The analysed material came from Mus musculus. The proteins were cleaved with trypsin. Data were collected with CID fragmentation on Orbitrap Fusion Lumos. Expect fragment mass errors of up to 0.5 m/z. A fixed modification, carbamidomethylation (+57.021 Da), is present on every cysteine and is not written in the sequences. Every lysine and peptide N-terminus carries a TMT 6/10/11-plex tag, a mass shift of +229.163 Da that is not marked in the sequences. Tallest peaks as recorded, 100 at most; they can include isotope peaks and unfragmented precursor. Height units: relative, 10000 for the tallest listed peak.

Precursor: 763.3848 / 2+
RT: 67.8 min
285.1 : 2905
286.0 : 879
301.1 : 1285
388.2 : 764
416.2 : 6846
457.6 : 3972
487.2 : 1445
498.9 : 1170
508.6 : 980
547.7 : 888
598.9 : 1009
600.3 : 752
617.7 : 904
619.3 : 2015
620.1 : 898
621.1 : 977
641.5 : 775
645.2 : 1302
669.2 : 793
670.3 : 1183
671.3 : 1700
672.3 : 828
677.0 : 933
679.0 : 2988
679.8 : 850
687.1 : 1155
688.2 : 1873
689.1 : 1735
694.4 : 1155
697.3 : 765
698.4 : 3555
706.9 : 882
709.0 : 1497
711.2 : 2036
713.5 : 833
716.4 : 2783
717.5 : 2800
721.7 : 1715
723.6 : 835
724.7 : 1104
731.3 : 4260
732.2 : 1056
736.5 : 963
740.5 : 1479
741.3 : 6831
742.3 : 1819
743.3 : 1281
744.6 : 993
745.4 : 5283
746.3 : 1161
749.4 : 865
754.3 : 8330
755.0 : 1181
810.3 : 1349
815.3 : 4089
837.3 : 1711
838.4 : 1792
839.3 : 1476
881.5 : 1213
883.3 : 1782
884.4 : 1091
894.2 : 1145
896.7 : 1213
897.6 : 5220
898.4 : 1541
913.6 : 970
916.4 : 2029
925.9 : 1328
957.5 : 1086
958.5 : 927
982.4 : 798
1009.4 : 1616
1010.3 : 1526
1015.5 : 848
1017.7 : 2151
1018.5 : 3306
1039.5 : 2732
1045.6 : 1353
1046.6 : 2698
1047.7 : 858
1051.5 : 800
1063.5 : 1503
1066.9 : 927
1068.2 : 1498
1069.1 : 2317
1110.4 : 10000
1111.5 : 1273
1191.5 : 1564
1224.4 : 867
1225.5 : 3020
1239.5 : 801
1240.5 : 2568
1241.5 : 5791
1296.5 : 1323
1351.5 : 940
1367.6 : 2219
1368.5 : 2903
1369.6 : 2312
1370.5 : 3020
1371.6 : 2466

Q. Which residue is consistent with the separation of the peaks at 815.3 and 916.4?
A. The two peaks differ by 101.1; this matches threonine (T), residue mass 101.0.

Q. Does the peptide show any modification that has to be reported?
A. Negative.

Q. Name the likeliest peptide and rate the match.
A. ADAGTAVTFQCR (0.99)

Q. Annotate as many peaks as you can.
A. 301.1 b1, 388.2 a2, 416.2 b2, 487.2 b3, 645.2 b5, 698.4 b6-H2O, 711.2 y5, 716.4 b6, 754.3 precursor-H2O++, 810.3 y6, 815.3 b7, 881.5 y7, 916.4 b8, 982.4 y8, 1039.5 y9, 1063.5 b9, 1110.4 y10, 1111.5 y10 isotope, 1191.5 b10, 1225.5 y11, 1351.5 b11

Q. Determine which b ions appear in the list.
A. b1, b2, b3, b5, b6, b7, b8, b9, b10 and b11.

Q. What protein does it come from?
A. Cartilage intermediate layer protein 2 (Cilp2, D3Z7H8), residues 1100 to 1111.

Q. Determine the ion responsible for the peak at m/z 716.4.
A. m/z: 716.4 | Ion: b6 | Description: the first 6 residues (ADAGTA), charge 1+

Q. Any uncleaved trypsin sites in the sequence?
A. It has none.